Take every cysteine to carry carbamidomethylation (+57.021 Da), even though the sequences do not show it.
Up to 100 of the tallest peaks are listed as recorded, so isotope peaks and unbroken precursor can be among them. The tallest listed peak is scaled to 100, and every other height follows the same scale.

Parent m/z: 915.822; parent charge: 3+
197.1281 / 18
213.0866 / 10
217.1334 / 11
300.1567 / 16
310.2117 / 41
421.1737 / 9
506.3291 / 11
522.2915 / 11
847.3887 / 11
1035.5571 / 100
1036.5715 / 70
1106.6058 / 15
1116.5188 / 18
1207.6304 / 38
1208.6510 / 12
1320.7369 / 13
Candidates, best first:
1. IADAYADAPDLPVLLTAPFFVEALGR [60%]
Peak labels: 197.13 (PV internal), 213.09 (PD internal), 300.16 (b3), 310.21 (LPV internal), 421.17 (ADAY internal), 522.29 (PDLPV internal), 1035.56 (y9), 1106.61 (y10), 1116.52 (b11), 1207.63 (y11), 1320.74 (y12)

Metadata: Organism: Microbacterium sp. LEw-1055. Experimental condition: strain: Viu22. The peptides come from proteins digested with trypsin. Recorded on Q Exactive HF.